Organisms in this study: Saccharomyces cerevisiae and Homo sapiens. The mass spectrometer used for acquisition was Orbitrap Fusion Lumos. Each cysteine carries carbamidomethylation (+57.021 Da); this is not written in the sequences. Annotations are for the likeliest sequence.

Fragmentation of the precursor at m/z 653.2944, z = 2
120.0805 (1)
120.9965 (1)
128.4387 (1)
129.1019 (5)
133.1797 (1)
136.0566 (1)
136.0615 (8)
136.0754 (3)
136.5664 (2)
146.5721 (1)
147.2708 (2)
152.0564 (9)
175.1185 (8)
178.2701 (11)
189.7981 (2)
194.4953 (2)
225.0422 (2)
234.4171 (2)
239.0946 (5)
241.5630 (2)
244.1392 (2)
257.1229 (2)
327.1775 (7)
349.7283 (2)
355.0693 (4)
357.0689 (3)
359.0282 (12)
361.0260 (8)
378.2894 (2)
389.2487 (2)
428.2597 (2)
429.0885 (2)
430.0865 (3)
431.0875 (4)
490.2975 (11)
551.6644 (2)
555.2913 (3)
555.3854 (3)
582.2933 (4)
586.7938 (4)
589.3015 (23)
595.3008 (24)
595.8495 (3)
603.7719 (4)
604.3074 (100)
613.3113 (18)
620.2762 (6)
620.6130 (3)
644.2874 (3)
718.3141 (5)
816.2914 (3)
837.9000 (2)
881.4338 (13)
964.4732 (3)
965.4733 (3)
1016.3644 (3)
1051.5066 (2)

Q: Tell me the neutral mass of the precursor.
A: The value is 1304.574 Da, the product of (m/z − 1.00728) and 2.

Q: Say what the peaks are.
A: 120.08 [imm(F)] | 175.12 [y1] | 244.14 [b2] | 327.18 [b3-H3PO4] | 389.25 [y3] | 490.30 [y4] | 604.31 [precursor-H3PO4(2+)] | 644.29 [precursor-H2O(2+)] | 718.31 [b6-H3PO4] | 816.29 [b6] | 881.43 [y7] | 964.47 [y8-H3PO4] | 965.47 [y8-H3PO4 13C] | 1051.51 [y9-H3PO4]

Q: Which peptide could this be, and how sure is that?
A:
* RST[Phospho]FEDTTLR, probability 0.95
* RS[Phospho]TFEDTTLR, probability 0.05
The site of the modification is ambiguous.

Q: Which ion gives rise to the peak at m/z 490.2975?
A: m/z 490.2975 = y4; the last 4 residues (TTLR), charge 1+.

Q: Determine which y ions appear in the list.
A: y1, y3, y4 and y7.

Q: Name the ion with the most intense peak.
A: Peak m/z 604.3074 -> precursor-H3PO4(2+): the whole peptide after loss of phosphoric acid.